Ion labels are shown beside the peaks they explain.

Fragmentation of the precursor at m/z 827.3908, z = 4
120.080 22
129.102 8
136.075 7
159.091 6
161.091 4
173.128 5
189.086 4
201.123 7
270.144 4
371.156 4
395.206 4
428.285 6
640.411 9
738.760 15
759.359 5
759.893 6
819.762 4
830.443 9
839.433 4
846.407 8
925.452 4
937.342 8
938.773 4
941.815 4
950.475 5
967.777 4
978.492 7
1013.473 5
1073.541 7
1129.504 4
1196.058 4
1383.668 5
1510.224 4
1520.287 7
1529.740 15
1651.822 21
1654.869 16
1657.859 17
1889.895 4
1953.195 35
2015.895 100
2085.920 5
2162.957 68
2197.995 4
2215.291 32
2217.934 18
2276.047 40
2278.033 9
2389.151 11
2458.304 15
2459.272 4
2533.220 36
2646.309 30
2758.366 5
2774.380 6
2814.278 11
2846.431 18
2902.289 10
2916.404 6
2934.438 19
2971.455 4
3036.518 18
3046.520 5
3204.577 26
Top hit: unassigned

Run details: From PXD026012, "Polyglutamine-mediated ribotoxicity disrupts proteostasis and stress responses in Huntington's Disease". Organisms in this study: Homo sapiens and Mus musculus. Sample conditions: method: HCD, Orbitrap MS/MS peak list (MaxQuant). The protease here was trypsin. Multiply charged fragments may be listed at their singly charged m/z, since the data were charge-deconvoluted.